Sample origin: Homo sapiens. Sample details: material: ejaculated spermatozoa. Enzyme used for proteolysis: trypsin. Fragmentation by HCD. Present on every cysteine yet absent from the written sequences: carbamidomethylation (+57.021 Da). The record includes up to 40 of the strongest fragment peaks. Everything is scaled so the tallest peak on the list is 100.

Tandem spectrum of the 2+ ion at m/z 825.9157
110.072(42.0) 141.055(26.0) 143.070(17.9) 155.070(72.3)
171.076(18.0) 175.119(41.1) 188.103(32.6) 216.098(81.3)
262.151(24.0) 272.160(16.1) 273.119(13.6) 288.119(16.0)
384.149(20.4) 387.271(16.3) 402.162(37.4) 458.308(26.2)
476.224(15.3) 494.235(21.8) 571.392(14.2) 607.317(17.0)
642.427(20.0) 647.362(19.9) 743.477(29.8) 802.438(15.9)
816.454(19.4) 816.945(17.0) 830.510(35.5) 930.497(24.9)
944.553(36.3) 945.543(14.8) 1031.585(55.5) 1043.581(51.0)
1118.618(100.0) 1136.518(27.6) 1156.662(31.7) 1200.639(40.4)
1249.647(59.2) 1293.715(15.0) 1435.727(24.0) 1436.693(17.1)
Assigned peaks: 175.119 -> y(1) | 387.271 -> y(3) | 458.308 -> y(4) | 571.392 -> y(5) | 642.427 -> y(6) | 743.477 -> y(7) | 830.510 -> y(8) | 944.553 -> y(9) | 1031.585 -> y(10) | 1118.618 -> y(11) | 1249.647 -> y(12) | 1435.727 -> y(14) | 216.098 -> b(2) | 273.119 -> b(3) | 402.162 -> b(4) | 384.149 -> b(4)-H2O | 188.103 -> a(2) | 288.119 -> internal TGE
Sequence: NTGEMSSNSTALALVR (highly likely)
Modified residues: none | Calculated mass: 1649.8043 Da | Precursor mass error: +7.6 ppm | Matched intensity: 54% | Observed mass: 1649.817 Da | Order not shown by the fragments: N1-T2, L14-V15